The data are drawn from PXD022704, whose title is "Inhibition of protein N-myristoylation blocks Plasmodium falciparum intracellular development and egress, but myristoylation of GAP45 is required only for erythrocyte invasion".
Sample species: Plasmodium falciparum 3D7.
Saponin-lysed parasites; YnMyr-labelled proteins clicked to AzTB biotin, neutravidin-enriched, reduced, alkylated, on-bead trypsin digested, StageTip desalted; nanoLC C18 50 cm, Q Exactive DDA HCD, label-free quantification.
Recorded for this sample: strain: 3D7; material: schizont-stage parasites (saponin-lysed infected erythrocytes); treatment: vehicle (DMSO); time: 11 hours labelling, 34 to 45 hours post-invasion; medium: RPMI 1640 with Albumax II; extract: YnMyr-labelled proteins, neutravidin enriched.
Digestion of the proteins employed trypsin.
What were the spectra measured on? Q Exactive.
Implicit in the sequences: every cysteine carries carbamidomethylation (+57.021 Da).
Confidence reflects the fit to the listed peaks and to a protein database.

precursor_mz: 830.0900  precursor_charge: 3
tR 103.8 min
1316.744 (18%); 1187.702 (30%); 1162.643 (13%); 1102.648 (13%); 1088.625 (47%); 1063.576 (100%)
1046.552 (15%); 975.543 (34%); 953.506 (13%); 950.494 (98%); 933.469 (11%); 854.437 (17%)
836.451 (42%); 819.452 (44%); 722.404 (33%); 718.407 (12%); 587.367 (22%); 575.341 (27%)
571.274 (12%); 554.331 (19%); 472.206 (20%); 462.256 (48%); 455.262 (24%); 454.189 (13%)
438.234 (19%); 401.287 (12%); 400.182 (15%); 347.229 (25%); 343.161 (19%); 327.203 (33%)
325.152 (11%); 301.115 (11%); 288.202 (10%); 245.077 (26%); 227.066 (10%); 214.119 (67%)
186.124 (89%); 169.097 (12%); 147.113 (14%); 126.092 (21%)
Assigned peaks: 147.11 (y1); 186.12 (a2); 214.12 (b2); 227.07 (int(ED-H2O)); 245.08 (int(ED)); 301.12 (int(NAD)); 327.20 (b3); 347.23 (y3); 400.18 (int(VNAD)); 438.23 (b5-NH3); 455.26 (b5); 462.26 (y4); 554.33 (b6); 575.34 (y5); 722.40 (y6); 836.45 (y7); 854.44 (b9); 933.47 (y8-NH3); 950.49 (y8); 953.51 (b10); 1046.55 (y9-NH3); 1063.58 (y9); 1162.64 (y10)
Putative peptide: NVLGAVNADVEDEVLNNFIDSLK - near certain, 99%
Mods: none | Formula: C108H174N28O39 | Calculated mass: 2487.2493 Da | Precursor mass error: -0.5 ppm | Explained intensity: 69% | Bonds covered: 15 of 22 | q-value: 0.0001 | Source protein: Large ribosomal subunit protein P2 (MAL3P3.19, O00806) | Location: 27-49 | Precursor neutral mass: 2487.248 Da | Order not fixed by the main ion series: N1-V2, G4-A5, N7-D9, E11-E13, S21-L22